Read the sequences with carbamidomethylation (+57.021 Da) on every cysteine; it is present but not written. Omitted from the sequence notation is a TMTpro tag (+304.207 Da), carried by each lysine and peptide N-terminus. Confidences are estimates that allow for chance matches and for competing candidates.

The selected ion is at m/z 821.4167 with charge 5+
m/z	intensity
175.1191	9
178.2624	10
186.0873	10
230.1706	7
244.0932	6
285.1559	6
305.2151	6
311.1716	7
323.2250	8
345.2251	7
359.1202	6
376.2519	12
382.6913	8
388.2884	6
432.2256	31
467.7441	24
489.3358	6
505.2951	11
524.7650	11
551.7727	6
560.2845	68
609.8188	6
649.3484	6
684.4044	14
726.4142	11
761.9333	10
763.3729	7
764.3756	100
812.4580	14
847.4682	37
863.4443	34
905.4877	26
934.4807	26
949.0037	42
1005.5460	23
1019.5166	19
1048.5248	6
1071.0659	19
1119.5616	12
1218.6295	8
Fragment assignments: y1 +R = 175.1191 | y3 +AV = 345.2251 | y6 +PLE = 684.4044 | y7 +Y = 847.4682 | y9 +GD = 1019.5166 | y10^2+ +K = 726.4142 | y11^2+ +A = 761.9333 | y12^2+ +T = 812.4580 | y14^2+ +GE = 905.4877 | y15^2+ +S = 949.0037 | y16^2+ +L = 1005.5460 | y17^2+ +M = 1071.0659 | b1 +A = 376.2519 | b2 +E = 505.2951 | b4 +GS = 649.3484 | b5 +D = 764.3756 | b6 +V = 863.4443 | b7 +A = 934.4807 | b8 +N = 1048.5248 | b9 +A = 1119.5616 | b10 +V = 1218.6295 | int AN = 186.0873 | int DGA = 244.0932 | int VAN = 285.1559 | int DGAD = 359.1202 | cleaved tag = 305.2151
Candidate: AEGSDVANAVLDGADCIMLSGETAKGDYPLEAVR
How sure: confident
Other candidates: none
PTMs: only the fixed ones
Monoisotopic mass: 4102.0484 Da
Residues whose order the peaks leave open: G3-S4, L11-I17, G21-E22, G26-D27, P29-E31, A32-V33

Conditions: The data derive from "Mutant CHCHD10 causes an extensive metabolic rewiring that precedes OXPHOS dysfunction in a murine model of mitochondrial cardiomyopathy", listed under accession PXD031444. The biological material was derived from Mus musculus. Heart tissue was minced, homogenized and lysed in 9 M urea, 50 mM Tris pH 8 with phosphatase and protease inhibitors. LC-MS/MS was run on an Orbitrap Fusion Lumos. Sample conditions: material: heart. Digestion was done with trypsin. Recorded with HCD fragmentation (instrument: Orbitrap Fusion Lumos).